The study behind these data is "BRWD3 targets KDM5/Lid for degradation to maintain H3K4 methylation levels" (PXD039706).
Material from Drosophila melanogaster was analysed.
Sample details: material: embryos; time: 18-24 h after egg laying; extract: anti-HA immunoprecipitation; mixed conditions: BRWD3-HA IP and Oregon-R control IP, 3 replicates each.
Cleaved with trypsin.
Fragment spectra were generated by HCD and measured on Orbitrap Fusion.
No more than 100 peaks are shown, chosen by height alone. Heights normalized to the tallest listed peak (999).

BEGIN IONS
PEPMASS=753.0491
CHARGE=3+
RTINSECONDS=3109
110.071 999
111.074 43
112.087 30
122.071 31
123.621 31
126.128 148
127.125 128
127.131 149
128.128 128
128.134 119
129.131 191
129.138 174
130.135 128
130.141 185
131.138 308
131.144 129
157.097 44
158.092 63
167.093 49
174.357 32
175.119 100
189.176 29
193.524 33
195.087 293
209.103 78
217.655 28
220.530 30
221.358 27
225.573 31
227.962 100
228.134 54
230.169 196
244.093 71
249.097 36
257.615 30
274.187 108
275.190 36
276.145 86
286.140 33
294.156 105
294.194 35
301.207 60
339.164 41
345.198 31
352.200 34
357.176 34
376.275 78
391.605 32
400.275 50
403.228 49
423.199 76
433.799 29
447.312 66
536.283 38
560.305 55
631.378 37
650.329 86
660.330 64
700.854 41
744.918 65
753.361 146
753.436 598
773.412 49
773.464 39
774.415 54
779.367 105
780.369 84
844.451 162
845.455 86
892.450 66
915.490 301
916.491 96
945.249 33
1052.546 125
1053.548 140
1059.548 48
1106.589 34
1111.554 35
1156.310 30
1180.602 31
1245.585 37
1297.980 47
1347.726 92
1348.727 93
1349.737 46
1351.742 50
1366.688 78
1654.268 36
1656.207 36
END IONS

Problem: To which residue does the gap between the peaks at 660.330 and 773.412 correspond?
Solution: That is a gap of 113.082, so it matches leucine or isoleucine (L/I) (residue mass 113.084).

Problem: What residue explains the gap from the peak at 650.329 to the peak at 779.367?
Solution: The gap comes to 129.038. The residue that fits is glutamate (E), residue mass 129.043.

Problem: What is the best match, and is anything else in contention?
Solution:
1. HGVEINELNAQHAALQEEVR, probability 99%

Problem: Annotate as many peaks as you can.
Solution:
- 110.07: immonium H
- 111.07: immonium H M+1
- 112.09: immonium R-NH3
- 126.13: reporter
- 127.13: reporter
- 127.13: reporter
- 128.13: reporter
- 128.13: reporter
- 129.13: reporter
- 129.14: reporter
- 130.14: reporter
- 130.14: reporter
- 131.14: reporter
- 131.14: reporter
- 157.10: internal GV
- 158.09: y1-NH3
- 167.09: a2
- 175.12: y1
- 195.09: b2
- 209.10: internal HA
- 228.13: internal IN
- 244.09: internal NE
- 274.19: y2
- 275.19: y2 M+1
- 276.15: b3-H2O
- 286.14: internal GVE
- 294.16: b3
- 339.16: internal EIN-H2O
- 357.18: internal EIN
- 403.23: y3
- 423.20: b4
- 536.28: b5
- 650.33: b6
- 660.33: y5
- 773.41: y6
- 779.37: b7
- 780.37: b7 M+1
- 844.45: y7
- 845.46: y7 M+1
- 892.45: b8
- 915.49: y8
- 916.49: y8 M+1
- 1052.55: y9
- 1053.55: y9 M+1
- 1180.60: y10

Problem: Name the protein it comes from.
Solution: Dilute class unconventional myosin, isoform C (didum, A1Z6Z8), residues 1218 to 1237; it is shared, with other genes numbering 1.

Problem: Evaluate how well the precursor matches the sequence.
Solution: theoretical_mz=753.0488; error=+0.3 ppm.